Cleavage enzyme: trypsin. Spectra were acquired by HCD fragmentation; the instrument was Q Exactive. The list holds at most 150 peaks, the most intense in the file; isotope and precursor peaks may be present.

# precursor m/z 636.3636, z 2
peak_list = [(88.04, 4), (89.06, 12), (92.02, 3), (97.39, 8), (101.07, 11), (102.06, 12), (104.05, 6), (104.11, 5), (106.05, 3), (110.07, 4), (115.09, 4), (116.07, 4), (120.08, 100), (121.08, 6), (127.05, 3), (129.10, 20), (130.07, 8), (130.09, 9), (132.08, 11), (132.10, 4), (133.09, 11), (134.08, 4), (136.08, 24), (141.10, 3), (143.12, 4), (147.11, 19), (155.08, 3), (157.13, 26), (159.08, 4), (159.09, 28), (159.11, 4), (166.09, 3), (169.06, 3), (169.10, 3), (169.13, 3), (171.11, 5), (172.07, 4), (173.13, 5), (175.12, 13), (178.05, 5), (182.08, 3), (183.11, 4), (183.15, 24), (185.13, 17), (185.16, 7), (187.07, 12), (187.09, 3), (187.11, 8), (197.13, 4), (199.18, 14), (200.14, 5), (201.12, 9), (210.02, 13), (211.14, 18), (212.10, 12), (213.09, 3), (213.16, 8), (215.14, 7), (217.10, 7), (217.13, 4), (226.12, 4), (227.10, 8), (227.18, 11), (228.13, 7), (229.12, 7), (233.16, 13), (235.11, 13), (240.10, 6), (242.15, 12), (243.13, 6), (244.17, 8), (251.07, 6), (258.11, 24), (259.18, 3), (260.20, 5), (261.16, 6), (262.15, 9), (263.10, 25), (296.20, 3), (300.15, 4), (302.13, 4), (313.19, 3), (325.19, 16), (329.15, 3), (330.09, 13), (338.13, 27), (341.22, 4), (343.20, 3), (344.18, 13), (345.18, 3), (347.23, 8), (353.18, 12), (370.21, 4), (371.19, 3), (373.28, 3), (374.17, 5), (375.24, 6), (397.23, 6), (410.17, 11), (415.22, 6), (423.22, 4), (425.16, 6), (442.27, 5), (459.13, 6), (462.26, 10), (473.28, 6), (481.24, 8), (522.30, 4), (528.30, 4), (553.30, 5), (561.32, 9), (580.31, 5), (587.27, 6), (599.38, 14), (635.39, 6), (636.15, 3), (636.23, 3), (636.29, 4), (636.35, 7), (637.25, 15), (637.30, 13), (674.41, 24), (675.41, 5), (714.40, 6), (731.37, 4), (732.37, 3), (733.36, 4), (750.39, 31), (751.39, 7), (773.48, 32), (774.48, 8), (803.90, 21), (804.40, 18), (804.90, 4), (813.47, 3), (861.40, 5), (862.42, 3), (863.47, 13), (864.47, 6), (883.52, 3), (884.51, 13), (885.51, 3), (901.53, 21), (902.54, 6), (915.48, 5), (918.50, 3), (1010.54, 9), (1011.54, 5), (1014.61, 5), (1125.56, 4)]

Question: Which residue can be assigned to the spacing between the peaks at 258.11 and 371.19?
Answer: Subtraction gives 113.08, which matches the residue mass of leucine or isoleucine (L/I) (113.08).

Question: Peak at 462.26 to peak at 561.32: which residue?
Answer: The interval measures 99.06 and matches valine (V), residue mass 99.07.

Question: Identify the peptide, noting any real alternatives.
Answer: EGALQVIVDSLK
Assignment confidence: high, 99%

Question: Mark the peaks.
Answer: y7 (773.48), b3 (258.11), y6 (674.41), y8 (901.53), y1-H2O (129.10), y1 (147.11), y8-NH3 (884.51), a1 (102.06), b2 (187.07), GAL internal (242.15), b4-H2O (353.18), imm Q (101.07), y4 (462.26), y1-NH3 (130.09), y5 (561.32), b5-H2O (481.24), y3 (347.23), y7 isotope (774.48), b3-H2O (240.10), y8 isotope (902.54), IVDS internal (415.22), y8-H2O 2+ (442.27), y2 (260.20), y6 isotope (675.41), b6-H2O (580.31), y9 (1014.61), imm D (88.04), a2 (159.08), LQV internal (341.22), GALQ internal (370.21), VDS internal (302.13), ALQ internal (313.19), b2-H2O (169.06), a4 (343.20), y8-NH3 isotope (885.51), y8-H2O (883.52), b4 (371.19)

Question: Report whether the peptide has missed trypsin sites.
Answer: No missed sites.

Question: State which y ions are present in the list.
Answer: y1, y2, y3, y4, y5, y6, y7, y8 and y9.